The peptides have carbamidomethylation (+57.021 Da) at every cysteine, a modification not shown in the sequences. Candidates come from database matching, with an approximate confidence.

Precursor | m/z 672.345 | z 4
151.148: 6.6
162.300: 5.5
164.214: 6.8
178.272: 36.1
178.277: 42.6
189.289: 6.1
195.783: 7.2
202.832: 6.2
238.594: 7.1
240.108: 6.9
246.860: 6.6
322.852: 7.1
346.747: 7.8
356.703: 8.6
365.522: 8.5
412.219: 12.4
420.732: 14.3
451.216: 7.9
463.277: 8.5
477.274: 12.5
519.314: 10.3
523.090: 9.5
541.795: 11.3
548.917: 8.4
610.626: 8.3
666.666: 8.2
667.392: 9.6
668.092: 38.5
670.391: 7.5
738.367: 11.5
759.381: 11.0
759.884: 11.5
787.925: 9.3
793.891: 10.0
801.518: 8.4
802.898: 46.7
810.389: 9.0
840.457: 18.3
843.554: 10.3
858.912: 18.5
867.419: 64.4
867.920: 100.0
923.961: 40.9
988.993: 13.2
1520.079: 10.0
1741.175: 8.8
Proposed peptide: IKDVQQQIESNEEQRNLDSATLK
ID confidence: 90%
Elemental formula: C111H188N34O43
Matched intensity: 58%
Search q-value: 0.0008
Protein: Structural maintenance of chromosomes protein 3 (SMC3, P47037)
Protein positions: 317-339
Organism: Saccharomyces cerevisiae
Observed mass: 2685.351 Da
Order not fixed by the main ion series: I1-Q6, N11-D18, S19-K23
Interpreted peaks:
ion	m/z
y5	519.31
y13(2+)	759.38
y14(2+)	802.90
y15(2+)	867.42
y16(2+)	923.96
b6(2+)	356.70
b7	840.46
b7(2+)	420.73
b8(2+)	477.27
b9(2+)	541.80
y14-18(2+)	793.89
y15-17(2+)	858.91
b7-17(2+)	412.22
parent-17(4+)	668.09
y13(2+) iso1	759.88
y15(2+) iso1	867.92

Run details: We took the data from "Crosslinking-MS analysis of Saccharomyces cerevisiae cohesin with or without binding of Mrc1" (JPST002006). In terms of species, the sample is from Saccharomyces cerevisiae. Sample details: material: purified proteins (cohesin, Tof1-Csm3, Chl1); treatment: with Mrc1; extract: size exclusion chromatography crosslink enrichment; fraction: SEC fraction 7. Enzyme: trypsin. Tandem mass spectra were obtained on Orbitrap Fusion Lumos.